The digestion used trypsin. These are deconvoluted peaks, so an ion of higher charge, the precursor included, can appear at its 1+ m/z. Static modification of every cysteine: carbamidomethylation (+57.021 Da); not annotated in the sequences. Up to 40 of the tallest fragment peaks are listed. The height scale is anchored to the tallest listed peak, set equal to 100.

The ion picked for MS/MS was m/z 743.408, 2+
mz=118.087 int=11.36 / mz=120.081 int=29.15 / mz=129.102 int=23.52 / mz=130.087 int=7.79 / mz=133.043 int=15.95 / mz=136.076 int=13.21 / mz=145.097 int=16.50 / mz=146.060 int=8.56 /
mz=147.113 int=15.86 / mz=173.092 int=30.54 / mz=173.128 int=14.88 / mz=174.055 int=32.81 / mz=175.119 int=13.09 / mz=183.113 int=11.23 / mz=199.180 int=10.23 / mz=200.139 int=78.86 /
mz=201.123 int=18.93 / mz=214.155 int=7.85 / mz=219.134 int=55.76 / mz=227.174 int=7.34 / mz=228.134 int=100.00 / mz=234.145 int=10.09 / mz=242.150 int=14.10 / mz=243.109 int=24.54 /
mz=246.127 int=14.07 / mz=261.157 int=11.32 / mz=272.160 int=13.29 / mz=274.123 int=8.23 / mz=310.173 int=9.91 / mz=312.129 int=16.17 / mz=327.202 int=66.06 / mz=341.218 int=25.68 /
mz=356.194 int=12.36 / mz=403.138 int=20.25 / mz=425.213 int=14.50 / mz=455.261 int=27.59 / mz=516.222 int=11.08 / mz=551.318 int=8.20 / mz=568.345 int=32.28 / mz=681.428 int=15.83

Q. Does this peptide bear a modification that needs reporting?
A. No.

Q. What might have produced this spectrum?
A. NLVQIINQCIATV - 0.99

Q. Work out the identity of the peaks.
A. {"118.087": "y1", "133.043": "Imm-C(cam)", "145.097": "internal-AT-CO", "173.092": "internal-AT", "199.180": "internal-II-CO", "200.139": "a2", "201.123": "y2-H2O", "214.155": "internal-QI-CO", "219.134": "y2", "227.174": "internal-II", "228.134": "b2", "242.150": "internal-QI", "243.109": "internal-NQ", "246.127": "internal-CI-CO", "272.160": "y3-H2O", "274.123": "internal-CI", "310.173": "b3-NH3", "327.202": "b3", "341.218": "internal-LVQ", "356.194": "internal-INQ", "403.138": "internal-NQC", "455.261": "b4", "516.222": "internal-INQC", "551.318": "b5-NH3", "568.345": "b5", "681.428": "b6"}

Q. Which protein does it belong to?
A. MIP18 family protein galla-2-like (LOC126911834, A0A2H1VX78, Spodoptera frugiperda), residues 143 to 155; it is shared, with other genes numbering 2.

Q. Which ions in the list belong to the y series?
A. y1 and y2.